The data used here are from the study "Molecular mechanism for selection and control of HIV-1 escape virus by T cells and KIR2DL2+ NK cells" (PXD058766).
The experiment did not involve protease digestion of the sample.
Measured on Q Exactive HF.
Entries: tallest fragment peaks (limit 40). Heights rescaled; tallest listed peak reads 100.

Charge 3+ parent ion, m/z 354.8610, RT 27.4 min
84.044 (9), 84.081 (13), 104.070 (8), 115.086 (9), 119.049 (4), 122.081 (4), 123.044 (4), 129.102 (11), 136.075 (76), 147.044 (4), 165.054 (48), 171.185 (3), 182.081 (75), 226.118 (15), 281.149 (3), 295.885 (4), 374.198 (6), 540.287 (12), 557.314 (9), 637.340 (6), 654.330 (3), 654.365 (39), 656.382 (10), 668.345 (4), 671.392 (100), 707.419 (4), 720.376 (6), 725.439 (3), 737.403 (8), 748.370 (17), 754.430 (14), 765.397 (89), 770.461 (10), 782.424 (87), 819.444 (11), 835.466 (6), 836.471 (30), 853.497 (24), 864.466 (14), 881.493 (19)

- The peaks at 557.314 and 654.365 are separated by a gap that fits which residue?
  That is a gap of 97.051, so it matches proline (P) (residue mass 97.053).

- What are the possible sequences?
  1) KARSNPQVY	0.99

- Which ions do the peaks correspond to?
  84.044  Q-NH3 immonium
84.081  K-NH3 immonium
136.075  Y immonium
182.081  y1
226.118  PQ internal
281.149  y2
540.287  b5-NH3
557.314  b5
637.340  b6-NH3
654.365  b6
754.430  a7
765.397  b7-NH3
782.424  b7
853.497  a8
864.466  b8-NH3
881.493  b8